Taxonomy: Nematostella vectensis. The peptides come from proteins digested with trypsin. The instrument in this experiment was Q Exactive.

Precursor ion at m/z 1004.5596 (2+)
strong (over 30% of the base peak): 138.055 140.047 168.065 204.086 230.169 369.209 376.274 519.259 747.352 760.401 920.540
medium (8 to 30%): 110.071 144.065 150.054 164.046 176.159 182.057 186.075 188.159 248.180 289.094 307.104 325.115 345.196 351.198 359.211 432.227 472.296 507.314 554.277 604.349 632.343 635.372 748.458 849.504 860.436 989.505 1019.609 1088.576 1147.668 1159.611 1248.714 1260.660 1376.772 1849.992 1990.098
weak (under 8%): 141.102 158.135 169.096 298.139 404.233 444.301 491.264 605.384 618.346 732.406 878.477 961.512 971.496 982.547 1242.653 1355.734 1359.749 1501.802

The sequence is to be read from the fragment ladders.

Since the precursor at m/z 1004.5596 has charge 2+, its neutral mass is 2007.105 Da.

Stepping through the y ions from the C-terminus, beginning from water plus a proton (19.018):
y1 376.274: +357.256 = K(+229.16)
y2 507.314: +131.040 = M
y3 635.372: +128.058 = Q
y4 748.458: +113.086 = L/I
y5 849.504: +101.046 = T
y6 920.540: +71.036 = A
y7 1019.609: +99.069 = V
y8 1147.668: +128.059 = Q
y9 1248.714: +101.046 = T
y10 1376.772: +128.058 = Q
Subtracting the last y ion from MH+: 631.34 = unidentified residues

Reading from the N-terminal end, the b series starts at a proton (1.007):
b1 345.196: +344.189 = D with the terminal +229.16
b2 432.227: +87.031 = S
b3 519.259: +87.032 = S
b4 632.343: +113.084 = L/I
b5 760.401: +128.058 = Q
b7 989.505: +229.104 = a gap that fits Q + T (order open)
b8 1088.576: +99.071 = V
b9 1159.611: +71.035 = A
b10 1260.660: +101.049 = T
b12 1501.802: +241.142 = a gap that fits L/I + Q (order open)
Final b -> MH+ less water: 488.30 = a gap that fits K(+229.16) + M (order open)

matched_peptide = [TMT6plex]-DSSIQTQVATLQMK[TMT6plex]; calculated_mass = 2007.108 Da. The steps do not tell L from I, so the letters chosen there are not shown by the ladders.

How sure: 99%
Fragment ions: 230.169 tag ion | 345.196 b1 | 376.274 y1 | 404.233 a2 | 432.227 b2 | 491.264 a3 | 507.314 y2 | 519.259 b3 | 604.349 a4 | 618.346 y3-NH3 | 632.343 b4 | 635.372 y3 | 732.406 a5 | 748.458 y4 | 760.401 b5 | 849.504 y5 | 920.540 y6 | 961.512 a7 | 971.496 b7-H2O | 989.505 b7 | 1019.609 y7 | 1088.576 b8 | 1147.668 y8 | 1159.611 b9 | 1242.653 b10-H2O | 1248.714 y9 | 1260.660 b10 | 1355.734 b11-H2O | 1359.749 y10-NH3 | 1376.772 y10 | 1501.802 b12